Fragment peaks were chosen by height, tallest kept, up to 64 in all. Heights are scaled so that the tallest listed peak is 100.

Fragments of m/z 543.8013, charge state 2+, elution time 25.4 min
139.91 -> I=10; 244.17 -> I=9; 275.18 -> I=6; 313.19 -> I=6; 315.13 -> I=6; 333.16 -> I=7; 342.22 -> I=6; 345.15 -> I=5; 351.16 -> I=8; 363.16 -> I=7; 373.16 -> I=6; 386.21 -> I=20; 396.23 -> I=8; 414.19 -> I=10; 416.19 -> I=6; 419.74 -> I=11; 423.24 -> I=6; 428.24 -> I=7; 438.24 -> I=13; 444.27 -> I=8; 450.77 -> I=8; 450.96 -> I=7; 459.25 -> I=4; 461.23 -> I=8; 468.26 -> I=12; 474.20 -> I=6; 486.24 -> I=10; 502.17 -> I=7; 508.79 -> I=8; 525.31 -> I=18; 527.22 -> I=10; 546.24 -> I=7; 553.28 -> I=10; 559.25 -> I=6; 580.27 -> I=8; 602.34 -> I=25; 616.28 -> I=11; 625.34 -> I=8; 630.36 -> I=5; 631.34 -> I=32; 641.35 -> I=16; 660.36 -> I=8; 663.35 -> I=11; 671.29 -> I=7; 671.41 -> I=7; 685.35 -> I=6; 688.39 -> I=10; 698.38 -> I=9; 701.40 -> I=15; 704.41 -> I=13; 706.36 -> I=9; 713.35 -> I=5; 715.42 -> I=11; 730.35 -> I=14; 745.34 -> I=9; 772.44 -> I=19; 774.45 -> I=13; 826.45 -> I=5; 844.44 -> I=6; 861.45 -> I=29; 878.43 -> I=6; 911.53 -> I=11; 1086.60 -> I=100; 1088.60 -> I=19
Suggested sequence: ADKAAC[Carbamidomethyl]LLPK, 0.85; something unlisted, 0.15
Modifications: carbamidomethylation on C6
Theoretical neutral mass: 1085.5903 Da
Cleavages seen: 6 of 9
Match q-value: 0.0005
Taxon: Homo sapiens
Precursor neutral mass: 1085.588 Da
Cleavage: one end was not made by the enzyme
Residues whose order the peaks leave open: A1-D2, C6-L7, P9-K10
Peak identities:
- 244.17: y2
- 630.36: y5
- 701.40: y6
- 772.44: y7
- 450.77: y8(2+)
- 386.21: b4
- 730.35: b7
- 1086.60: precursor

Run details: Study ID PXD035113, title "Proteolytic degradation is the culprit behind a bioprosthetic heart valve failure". Organism of origin: Homo sapiens. The protein sample was treated with trypsin for digestion. The peptides were measured on maXis.